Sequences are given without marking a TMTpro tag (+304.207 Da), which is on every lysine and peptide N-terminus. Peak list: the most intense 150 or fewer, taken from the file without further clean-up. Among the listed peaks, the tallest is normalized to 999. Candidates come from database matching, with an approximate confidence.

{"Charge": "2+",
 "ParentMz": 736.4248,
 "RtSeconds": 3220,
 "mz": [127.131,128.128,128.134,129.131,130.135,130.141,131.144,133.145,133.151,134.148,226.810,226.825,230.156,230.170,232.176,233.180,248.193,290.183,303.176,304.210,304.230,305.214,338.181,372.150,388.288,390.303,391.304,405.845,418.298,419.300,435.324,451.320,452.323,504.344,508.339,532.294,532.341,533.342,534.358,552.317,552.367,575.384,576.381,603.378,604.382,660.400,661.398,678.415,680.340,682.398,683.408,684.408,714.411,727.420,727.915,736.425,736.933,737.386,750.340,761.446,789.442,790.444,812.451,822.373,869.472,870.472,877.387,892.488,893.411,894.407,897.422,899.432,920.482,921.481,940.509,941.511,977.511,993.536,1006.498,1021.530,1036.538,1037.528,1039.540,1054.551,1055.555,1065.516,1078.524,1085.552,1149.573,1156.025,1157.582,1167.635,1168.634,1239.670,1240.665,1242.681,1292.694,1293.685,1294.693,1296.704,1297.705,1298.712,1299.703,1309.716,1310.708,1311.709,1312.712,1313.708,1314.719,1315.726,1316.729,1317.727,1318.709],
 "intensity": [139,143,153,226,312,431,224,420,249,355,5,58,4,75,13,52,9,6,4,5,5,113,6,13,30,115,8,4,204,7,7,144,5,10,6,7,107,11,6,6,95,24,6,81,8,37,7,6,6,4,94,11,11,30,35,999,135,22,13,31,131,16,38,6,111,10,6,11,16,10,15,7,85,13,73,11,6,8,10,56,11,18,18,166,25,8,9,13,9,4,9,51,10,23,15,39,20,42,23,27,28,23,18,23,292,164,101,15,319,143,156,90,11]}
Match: INAGEMTK, probability 0.99
Modified residues: only the fixed ones
Mass error: -0.7 ppm
Explained intensity: 71%
Taxon: Bdellovibrio bacteriovorus
Neutral mass: 1470.835 Da
Explained peaks: parent^2 (736.425); reporter (130.141); reporter (133.145); reporter (134.148); reporter (130.135); reporter (133.151); reporter (129.131); reporter (131.144); b_1 (418.298); y_7 (1054.551); reporter (128.134); y_1 (451.320); reporter (128.128); reporter (127.131); b_5 (789.442); a_1 (390.303); whole tag (305.214); y_5 (869.472); b_2 (532.341); y_2 (552.367); y_3 (683.408); b_6 (920.482); b_3 (603.378); y_6 (940.509); b_7 (1021.530); y_4 (812.451); b_4 (660.400); parent-17^2 (727.915); a_5 (761.446); parent-18^2 (727.420); y_7+i (1055.555); a_3 (575.384); y_7-17 (1037.528); b_5+i (790.444); NAGE internal (372.150); b_6+i (921.481); y_7-18 (1036.538); y_3+i (684.408); a_6 (892.488); y_6+i (941.511); b_2+i (533.342); y_5+i (870.472); a_2 (504.344); a_1+i (391.304); a_7 (993.536); b_3+i (604.382); b_4+i (661.398); b_1+i (419.300); y_2-18 (534.358); y_1+i (452.323)

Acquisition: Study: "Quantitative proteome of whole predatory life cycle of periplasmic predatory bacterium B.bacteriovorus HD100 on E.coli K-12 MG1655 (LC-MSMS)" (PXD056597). Species: Bdellovibrio bacteriovorus HD100. Conditions of this sample: strain: HD100 and K-12 MG1655; material: cell pellet; genotype: wild type; medium: Ca/HEPES buffer. Protease for the digest: trypsin. Mass spectrometer used: Orbitrap Fusion Lumos.